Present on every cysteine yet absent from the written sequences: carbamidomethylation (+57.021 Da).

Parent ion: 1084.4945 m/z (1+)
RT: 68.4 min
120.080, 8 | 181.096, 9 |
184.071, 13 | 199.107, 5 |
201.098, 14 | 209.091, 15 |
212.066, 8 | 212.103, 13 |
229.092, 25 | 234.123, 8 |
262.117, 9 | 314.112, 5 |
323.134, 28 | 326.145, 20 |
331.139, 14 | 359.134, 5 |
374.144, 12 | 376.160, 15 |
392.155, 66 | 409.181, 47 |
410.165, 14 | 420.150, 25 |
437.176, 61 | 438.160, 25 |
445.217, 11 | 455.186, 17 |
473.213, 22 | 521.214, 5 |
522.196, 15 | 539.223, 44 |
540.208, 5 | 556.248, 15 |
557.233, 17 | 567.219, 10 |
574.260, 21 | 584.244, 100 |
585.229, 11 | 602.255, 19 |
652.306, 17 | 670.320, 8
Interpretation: EPNNFISTY 90%
PTMs: none | Monoisotopic mass: 1083.4873 Da | Intensity explained: 40% | Protein match: Ribonuclease P protein subunit p40 (RPP40, O75818) | Residues: 256-264 | Stretches of unproven order: E1-N4, I6-Y9
Interpreted peaks: 455.186: b4, 602.255: b5, 437.176: b4-H2O, 438.160: b4-NH3, 584.244: b5-H2O, 585.229: b5-NH3, 199.107: a2, 574.260: a5, 326.145: internal PNN, 376.160: internal NNF, 473.213: internal PNNF, 120.080: immonium F

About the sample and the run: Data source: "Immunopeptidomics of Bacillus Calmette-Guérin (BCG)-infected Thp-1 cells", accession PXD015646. Sample conditions: organism: Homo sapiens infected with Mycobacterium bovis BCG; strain: THP-1; material: macrophage-like cells (PMA-differentiated); treatment: infection with BCG-GFP; extract: HLA class I-bound peptides (W6/32 immunoprecipitation); fraction: pooled odd HPLC fractions. Prep note: protease digestion skipped. The instrument used was Orbitrap Fusion Lumos.